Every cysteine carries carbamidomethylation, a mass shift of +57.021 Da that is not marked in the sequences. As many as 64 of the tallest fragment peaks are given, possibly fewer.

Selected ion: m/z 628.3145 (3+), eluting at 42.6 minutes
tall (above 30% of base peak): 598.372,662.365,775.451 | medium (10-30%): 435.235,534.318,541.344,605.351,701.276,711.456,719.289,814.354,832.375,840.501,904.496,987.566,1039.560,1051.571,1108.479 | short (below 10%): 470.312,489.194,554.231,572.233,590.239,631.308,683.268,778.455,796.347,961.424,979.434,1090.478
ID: SGDASATELFELGAVM(+15.99)LR
Confidence: very strong, 99%
Modified residues: oxidation on M16 | Chemical formula: C80H131N21O29S | Share of listed intensity explained: 85% | Backbone bonds with an ion: 9 of 17 | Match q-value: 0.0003
Interpreted peaks: 435.235: y3, 470.312: y4-CH4SO, 489.194: b6, 541.344: y5-CH4SO, 572.233: b7-H2O, 590.239: b7, 598.372: y6-CH4SO, 605.351: y5, 662.365: y6, 701.276: b8-H2O, 711.456: y7-CH4SO, 719.289: b8, 775.451: y7, 814.354: b9-H2O, 832.375: b9, 904.496: y8, 961.424: b10-H2O, 979.434: b10, 987.566: y9-CH4SO, 1051.571: y9, 1090.478: b11-H2O, 1108.479: b11

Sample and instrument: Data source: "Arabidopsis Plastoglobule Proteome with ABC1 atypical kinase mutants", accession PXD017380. This sample is of Arabidopsis thaliana origin. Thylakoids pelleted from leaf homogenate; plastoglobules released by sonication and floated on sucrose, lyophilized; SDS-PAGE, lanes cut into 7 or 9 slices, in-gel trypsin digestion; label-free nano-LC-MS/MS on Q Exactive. The sample: strain: Col-0; time: 2.5 weeks growth; medium: soil, 16 hour photoperiod. The peptides come from proteins digested with trypsin. MS used: Q Exactive.